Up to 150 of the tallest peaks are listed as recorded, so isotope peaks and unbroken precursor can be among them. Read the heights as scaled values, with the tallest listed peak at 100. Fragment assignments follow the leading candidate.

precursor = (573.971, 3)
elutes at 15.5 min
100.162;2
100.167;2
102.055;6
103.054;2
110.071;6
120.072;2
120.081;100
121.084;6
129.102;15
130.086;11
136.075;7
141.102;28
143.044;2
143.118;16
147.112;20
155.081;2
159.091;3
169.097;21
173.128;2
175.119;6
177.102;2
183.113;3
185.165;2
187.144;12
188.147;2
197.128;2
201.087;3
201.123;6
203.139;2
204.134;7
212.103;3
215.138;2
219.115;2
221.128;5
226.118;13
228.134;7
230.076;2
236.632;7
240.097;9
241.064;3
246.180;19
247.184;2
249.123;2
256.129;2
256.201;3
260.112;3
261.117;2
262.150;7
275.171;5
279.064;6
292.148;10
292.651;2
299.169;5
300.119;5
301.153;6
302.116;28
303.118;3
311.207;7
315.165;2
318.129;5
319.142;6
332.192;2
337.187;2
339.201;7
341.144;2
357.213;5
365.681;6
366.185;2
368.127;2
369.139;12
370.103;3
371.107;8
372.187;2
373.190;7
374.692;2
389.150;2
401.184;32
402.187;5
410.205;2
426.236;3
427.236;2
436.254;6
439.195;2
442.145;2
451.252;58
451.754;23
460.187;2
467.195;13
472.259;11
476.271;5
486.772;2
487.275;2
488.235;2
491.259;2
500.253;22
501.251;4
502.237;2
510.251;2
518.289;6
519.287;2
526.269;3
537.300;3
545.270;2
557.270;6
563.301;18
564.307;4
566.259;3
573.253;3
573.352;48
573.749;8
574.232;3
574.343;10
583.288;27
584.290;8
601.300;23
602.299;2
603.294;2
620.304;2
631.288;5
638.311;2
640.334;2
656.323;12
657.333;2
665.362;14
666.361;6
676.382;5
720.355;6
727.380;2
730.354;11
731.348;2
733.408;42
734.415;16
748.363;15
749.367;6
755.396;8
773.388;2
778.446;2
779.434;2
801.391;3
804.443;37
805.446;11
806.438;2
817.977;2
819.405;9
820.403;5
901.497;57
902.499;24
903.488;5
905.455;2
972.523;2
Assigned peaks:
147.112	y1
246.180	y2
476.271	y4
563.301	y5
676.382	y6
733.408	y7
804.443	y8
901.497	y9
451.252	y9^2
486.772	y10^2
155.081	b2
302.116	b3
401.184	b4
500.253	b5
601.300	b6
748.363	b7
819.405	b8
129.102	y1-H2O
130.086	y1-NH3
357.213	y3-H2O
337.187	b4-CH4SO
436.254	b5-CH4SO
537.300	b6-CH4SO
583.288	b6-H2O
730.354	b7-H2O
801.391	b8-H2O
373.190	a4
472.259	a5
141.102	int(AP-CO)
169.097	int(AP)
173.128	int(VT-CO)
183.113	int(VT-H2O)
201.123	int(VT)
221.128	int(TF-CO)
226.118	int(PAG)
249.123	int(TF)
300.119	int(STE-H2O)
318.129	int(STE)
339.201	int(PAGL)
426.236	int(PAGLS)
102.055	imm(E)
120.081	imm(F)
121.084	imm(F) M+1
247.184	y2 M+1
303.118	b3 M+1
402.187	b4 M+1
451.754	y9^2 M+1
487.275	y10^2 M+1
501.251	b5 M+1
564.307	y5 M+1
584.290	b6-H2O M+1
602.299	b6 M+1
734.415	y7 M+1
749.367	b7 M+1
805.446	y8 M+1
820.403	b8 M+1
902.499	y9 M+1
Proposed peptide: PGM[Oxidation]VVTFAPAGLSTEVK
Match confidence: 99%
Molecular formula: C77H126N18O24S
Observed mass: 1718.891 Da
Order taken from the database: P1-G2, T14-E15

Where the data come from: Organisms in this study: Dictyostelium discoideum and Salmonella enterica subsp. enterica serovar Typhimurium str. 14028S. The study asks how the Salmonella Typhimurium effectors SopB and SifA remodel the Salmonella-containing vacuole in the amoeba Dictyostelium discoideum. Fractions enriched in the vacuoles were isolated from amoebae infected with wild-type, sopB or sifA bacteria and analysed by gel-fractionated shotgun proteomics. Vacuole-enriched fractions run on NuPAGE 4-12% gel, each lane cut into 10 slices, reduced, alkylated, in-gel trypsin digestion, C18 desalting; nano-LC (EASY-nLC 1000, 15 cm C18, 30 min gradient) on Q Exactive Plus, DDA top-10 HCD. The enzyme used for digestion was trypsin. The data were collected using HCD fragmentation.